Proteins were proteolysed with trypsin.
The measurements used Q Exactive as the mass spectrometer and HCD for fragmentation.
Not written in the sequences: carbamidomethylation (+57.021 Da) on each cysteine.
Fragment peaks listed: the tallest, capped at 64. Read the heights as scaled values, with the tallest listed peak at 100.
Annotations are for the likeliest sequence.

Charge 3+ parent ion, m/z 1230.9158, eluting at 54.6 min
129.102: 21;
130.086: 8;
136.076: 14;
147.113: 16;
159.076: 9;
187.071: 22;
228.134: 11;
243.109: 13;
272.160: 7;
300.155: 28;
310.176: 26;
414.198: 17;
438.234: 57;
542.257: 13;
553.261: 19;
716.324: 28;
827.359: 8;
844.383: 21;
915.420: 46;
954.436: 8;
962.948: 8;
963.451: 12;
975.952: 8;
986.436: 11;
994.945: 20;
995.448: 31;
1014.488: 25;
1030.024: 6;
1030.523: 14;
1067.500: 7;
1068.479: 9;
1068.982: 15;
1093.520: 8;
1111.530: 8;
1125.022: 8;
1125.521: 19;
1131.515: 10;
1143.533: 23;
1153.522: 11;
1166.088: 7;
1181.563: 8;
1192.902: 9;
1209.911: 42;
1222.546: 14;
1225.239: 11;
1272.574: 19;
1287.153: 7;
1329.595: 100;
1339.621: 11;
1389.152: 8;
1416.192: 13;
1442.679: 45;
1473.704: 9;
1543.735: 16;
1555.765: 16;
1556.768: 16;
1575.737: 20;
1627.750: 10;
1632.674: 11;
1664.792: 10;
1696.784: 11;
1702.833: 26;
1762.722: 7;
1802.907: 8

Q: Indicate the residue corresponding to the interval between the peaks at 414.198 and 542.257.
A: The distance between the peaks is 128.059, which fits the residue mass of glutamine (Q), 128.059.

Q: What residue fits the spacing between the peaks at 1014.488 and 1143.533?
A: Observed difference: 129.045. Matching residue: glutamate (E). Residue mass: 129.043.

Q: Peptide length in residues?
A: It has 32 residues.

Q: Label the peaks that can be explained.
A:
  129.102 y1-18
  130.086 y1-17
  136.076 imm(Y)
  147.113 y1
  159.076 a2
  187.071 b2
  228.134 int IN
  243.109 int NQ
  272.160 a3
  300.155 b3
  310.176 y2
  414.198 b4
  438.234 y4
  542.257 b5
  553.261 y5
  716.324 y6
  827.359 y7-17
  844.383 y7
  915.420 y8
  986.436 b17-17^2
  994.945 b17^2
  995.448 b17^2+i
  1014.488 y9
  1030.024 y18^2
  1030.523 y18^2+i
  1068.479 b18^2
  1068.982 b18^2+i
  1125.022 b19^2
  1125.521 y10-18
  1143.533 y10
  1181.563 b20^2
  1225.239 precursor-17^3
  1272.574 y11
  1329.595 y12
  1442.679 y13
  1555.765 y14
  1556.768 y14+i
  1632.674 b14
  1702.833 y15

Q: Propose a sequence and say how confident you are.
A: DAINQGM[Oxidation]DEELERDEKVFLLGEEVAQYDGAYK (confidence 0.99)

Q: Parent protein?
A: Pyruvate dehydrogenase E1 component subunit beta, mitochondrial (PDHB, P11177), residues 37 to 68.

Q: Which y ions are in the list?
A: y1, y2, y4, y5, y6, y7, y8, y9, y10, y11, y12, y13, y14, y15 and y18.